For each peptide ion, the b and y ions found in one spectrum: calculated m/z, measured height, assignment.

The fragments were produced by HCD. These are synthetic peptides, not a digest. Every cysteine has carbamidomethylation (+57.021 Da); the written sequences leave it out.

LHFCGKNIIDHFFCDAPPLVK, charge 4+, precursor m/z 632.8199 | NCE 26
147.113  16 [y1]
246.181  6 [y2]
251.150  39 [b2]
277.189  8 [y5++]
312.708  2 [y6++]
372.187  6 [b6++]
398.219  7 [b3]
429.208  4 [b7++]
445.892  6 [b11+++]
450.236  8 [y8++]
456.318  8 [y4]
485.750  6 [b8++]
494.915  23 [b12+++]
523.771  7 [y9++]
542.292  3 [b9++]
543.938  9 [b13+++]
553.371  46 [y5]
557.957  2 [y14+++]
558.249  2 [b4]
597.282  7 [b14+++]
599.805  6 [b10++]
615.271  5 [b5]
624.408  22 [y6]
635.624  44 [b15+++]
657.677  3 [y17+++]
659.303  28 [b16+++]
665.834  5 [y11++]
668.335  33 [b11++]
691.654  5 [b17+++]
711.020  8 [y18+++]
723.348  8 [y12++]
739.435  19 [y7]
741.869  12 [b12++]
743.366  11 [b6]
760.043  100 [y19+++]
779.890  27 [y13++]
805.729  17 [y20+++]
815.403  8 [b13++]
836.432  17 [y14++]
857.409  2 [b7]
893.453  15 [y15++]
895.419  2 [b14++]
899.466  27 [y8]
952.932  16 [b15++]
986.011  2 [y17++]
988.451  33 [b16++]
1046.534  17 [y9]
1085.504  4 [b18++]
1142.046  5 [b19++]
1193.602  3 [y10]

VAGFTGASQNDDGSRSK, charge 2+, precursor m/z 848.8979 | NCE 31
171.113  18 [b2]
228.134  30 [b3]
234.145  4 [y2]
375.203  9 [b4]
476.250  9 [b5]
533.272  2 [b6]
534.299  52 [y5]
547.247  4 [y10++]
582.766  3 [y11++]
604.309  4 [b7]
611.276  21 [y12++]
649.326  33 [y6]
661.800  51 [y13++]
735.334  26 [y14++]
763.845  100 [y15++]
764.353  33 [y7]
799.364  58 [y16++]
819.400  7 [b9]
878.396  28 [y8]
933.442  3 [b10]
1006.455  21 [y9]
1048.469  9 [b11]
1093.487  64 [y10]
1163.496  10 [b12]
1164.524  24 [y11]
1221.545  80 [y12]
1322.593  53 [y13]
1526.683  11 [y15]

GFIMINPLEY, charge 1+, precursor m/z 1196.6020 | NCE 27
182.081  1 [y1]
205.097  4 [b2]
311.124  8 [y2]
318.181  63 [b3]
424.208  5 [y3]
449.222  52 [b4]
521.261  100 [y4]
562.306  26 [b5]
635.304  39 [y5]
676.349  12 [b6]
773.401  11 [b7]
879.428  2 [y7]
886.486  11 [b8]
1015.528  16 [b9]